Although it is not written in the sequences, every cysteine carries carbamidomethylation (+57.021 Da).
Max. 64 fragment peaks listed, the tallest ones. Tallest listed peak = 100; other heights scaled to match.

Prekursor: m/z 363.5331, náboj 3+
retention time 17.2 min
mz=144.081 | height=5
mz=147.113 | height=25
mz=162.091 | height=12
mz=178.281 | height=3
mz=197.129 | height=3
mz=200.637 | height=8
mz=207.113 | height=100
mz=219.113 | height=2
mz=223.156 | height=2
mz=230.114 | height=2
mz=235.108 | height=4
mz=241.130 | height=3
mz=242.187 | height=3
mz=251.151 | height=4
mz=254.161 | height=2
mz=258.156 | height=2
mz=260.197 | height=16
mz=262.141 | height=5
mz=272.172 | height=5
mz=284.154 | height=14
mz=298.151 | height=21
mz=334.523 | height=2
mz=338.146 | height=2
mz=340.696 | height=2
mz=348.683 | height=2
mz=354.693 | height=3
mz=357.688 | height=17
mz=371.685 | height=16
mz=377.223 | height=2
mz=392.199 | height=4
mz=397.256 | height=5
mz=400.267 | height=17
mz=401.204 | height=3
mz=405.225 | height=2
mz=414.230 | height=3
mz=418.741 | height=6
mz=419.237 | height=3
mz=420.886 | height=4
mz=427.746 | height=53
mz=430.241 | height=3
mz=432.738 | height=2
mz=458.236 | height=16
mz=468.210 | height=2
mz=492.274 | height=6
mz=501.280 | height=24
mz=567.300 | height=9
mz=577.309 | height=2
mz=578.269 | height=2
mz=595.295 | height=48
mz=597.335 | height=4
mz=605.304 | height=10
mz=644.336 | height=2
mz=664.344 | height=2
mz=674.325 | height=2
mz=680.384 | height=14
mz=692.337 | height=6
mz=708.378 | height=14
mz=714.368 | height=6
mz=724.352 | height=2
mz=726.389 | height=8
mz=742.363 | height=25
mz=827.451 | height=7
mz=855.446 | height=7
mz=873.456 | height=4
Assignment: SFTRAEHLK [almost certain, 99%]
Mods: none | Monoisotopic mass: 1087.5774 Da | Precursor mass error: +0.0 ppm | Intensity explained: 47% | Bond coverage: 7 of 8 | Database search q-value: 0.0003 | Order not shown by the fragments: A5-E6
Ions assigned: 147.113 [y1], 207.113 [a2], 223.156 [int. HL-CO], 235.108 [b2], 242.187 [y2-H2O], 251.151 [int. HL], 258.156 [int. TR], 260.197 [y2], 334.523 [y8+++], 338.146 [int. AEH], 377.223 [y6++], 397.256 [y3], 405.225 [int. FTR], 418.741 [y7-H2O++], 419.237 [y7-NH3++], 427.746 [y7++], 458.236 [int. TRAE], 492.274 [y8-H2O++], 501.280 [y8++], 597.335 [y5], 664.344 [a6], 674.325 [b6-H2O], 692.337 [b6]

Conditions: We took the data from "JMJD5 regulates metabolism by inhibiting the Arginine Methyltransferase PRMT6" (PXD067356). Species in the dataset: Homo sapiens and Mus musculus. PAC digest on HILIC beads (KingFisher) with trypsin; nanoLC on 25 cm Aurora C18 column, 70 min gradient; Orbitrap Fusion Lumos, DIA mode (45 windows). Conditions of this sample: genotype: JMJD5 wild type. Digestion: trypsin. Precursors were fragmented using HCD; instrument: Orbitrap Fusion Lumos.